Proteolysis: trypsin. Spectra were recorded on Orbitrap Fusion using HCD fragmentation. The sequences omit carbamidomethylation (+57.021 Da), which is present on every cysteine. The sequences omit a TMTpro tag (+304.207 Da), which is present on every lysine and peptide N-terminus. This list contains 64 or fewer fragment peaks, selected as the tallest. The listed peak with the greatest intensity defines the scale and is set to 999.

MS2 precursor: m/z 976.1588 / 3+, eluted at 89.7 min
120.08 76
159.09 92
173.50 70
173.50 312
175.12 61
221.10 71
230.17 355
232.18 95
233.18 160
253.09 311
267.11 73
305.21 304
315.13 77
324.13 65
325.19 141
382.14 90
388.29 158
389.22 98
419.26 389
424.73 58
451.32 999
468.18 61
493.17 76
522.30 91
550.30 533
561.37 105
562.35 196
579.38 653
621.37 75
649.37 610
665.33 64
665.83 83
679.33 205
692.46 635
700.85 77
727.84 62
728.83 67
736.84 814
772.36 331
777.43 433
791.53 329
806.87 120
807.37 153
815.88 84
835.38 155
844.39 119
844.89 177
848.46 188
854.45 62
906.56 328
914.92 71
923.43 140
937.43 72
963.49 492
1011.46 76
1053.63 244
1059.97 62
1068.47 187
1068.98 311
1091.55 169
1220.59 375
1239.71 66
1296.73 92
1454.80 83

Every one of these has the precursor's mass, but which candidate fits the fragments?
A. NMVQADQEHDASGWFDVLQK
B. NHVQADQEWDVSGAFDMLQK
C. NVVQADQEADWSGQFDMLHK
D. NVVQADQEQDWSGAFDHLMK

Chosen: A (NMVQADQEHDASGWFDVLQK). How many b and y ions does each candidate match? 24 for A, 4 for B, 2 for C and 2 for D.

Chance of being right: 99%
Peak labels: immonium F at 120.08; immonium W at 159.09; HD internal at 253.09; EH internal at 267.11; intact tag at 305.21; QAD internal at 315.13; HDA internal at 324.13; EHD internal at 382.14; b1 at 419.26; y1 at 451.32; a2 at 522.30; b2 at 550.30; y2-H2O at 561.37; y2-NH3 at 562.35; y2 at 579.38; a3 at 621.37; b3 at 649.37; b9(2+) at 679.33; y3 at 692.46; b10-H2O(2+) at 727.84; b10(2+) at 736.84; b11(2+) at 772.36; b4 at 777.43; y4 at 791.53; b12-H2O(2+) at 806.87; b12-H2O(2+)+i at 807.37; b12(2+) at 815.88; b13-H2O(2+) at 835.38; b13(2+) at 844.39; b13(2+)+i at 844.89; b5 at 848.46; y5 at 906.56; b14(2+) at 937.43; b6 at 963.49; y6 at 1053.63; b16-NH3(2+) at 1059.97; b16(2+) at 1068.47; b16(2+)+i at 1068.98; b7 at 1091.55; b8 at 1220.59; y7 at 1239.71; y8 at 1296.73; y10 at 1454.80